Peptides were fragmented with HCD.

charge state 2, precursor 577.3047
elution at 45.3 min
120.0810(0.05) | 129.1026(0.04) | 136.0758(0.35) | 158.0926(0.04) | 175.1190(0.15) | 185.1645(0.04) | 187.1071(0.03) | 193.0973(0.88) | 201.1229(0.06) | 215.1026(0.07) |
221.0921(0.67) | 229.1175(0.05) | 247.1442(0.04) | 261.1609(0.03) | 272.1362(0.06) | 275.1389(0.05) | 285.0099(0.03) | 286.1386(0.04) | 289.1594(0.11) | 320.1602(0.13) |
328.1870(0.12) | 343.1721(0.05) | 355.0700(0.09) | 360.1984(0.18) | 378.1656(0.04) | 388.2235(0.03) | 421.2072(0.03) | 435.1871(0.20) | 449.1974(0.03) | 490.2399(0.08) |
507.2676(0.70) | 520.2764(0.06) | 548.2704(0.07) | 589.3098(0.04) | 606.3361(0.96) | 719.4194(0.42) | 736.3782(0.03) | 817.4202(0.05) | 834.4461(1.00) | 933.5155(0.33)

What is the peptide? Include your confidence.
1. GYVDIVFANR (high, 99%)

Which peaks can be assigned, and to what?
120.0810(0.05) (immonium F) | 129.1026(0.04) (n/a) | 136.0758(0.35) (immonium Y) | 158.0926(0.04) (y1-NH3) | 175.1190(0.15) (y1) | 185.1645(0.04) (n/a) | 187.1071(0.03) (internal-VD-CO) | 193.0973(0.88) (a2) | 201.1229(0.06) (internal-DI-CO) | 215.1026(0.07) (internal-VD) |
221.0921(0.67) (b2) | 229.1175(0.05) (internal-DI) | 247.1442(0.04) (internal-VF) | 261.1609(0.03) (n/a) | 272.1362(0.06) (y2-NH3) | 275.1389(0.05) (n/a) | 285.0099(0.03) (n/a) | 286.1386(0.04) (n/a) | 289.1594(0.11) (y2) | 320.1602(0.13) (b3) |
328.1870(0.12) (internal-VDI) | 343.1721(0.05) (y3-NH3) | 355.0700(0.09) (n/a) | 360.1984(0.18) (y3) | 378.1656(0.04) (internal-YVD) | 388.2235(0.03) (n/a) | 421.2072(0.03) (n/a) | 435.1871(0.20) (b4) | 449.1974(0.03) (n/a) | 490.2399(0.08) (y4-NH3) |
507.2676(0.70) (y4) | 520.2764(0.06) (a5) | 548.2704(0.07) (b5) | 589.3098(0.04) (y5-NH3) | 606.3361(0.96) (y5) | 719.4194(0.42) (y6) | 736.3782(0.03) (n/a) | 817.4202(0.05) (y7-NH3) | 834.4461(1.00) (y7) | 933.5155(0.33) (y8)

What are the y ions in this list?
y1, y2, y3, y4, y5, y6, y7 and y8.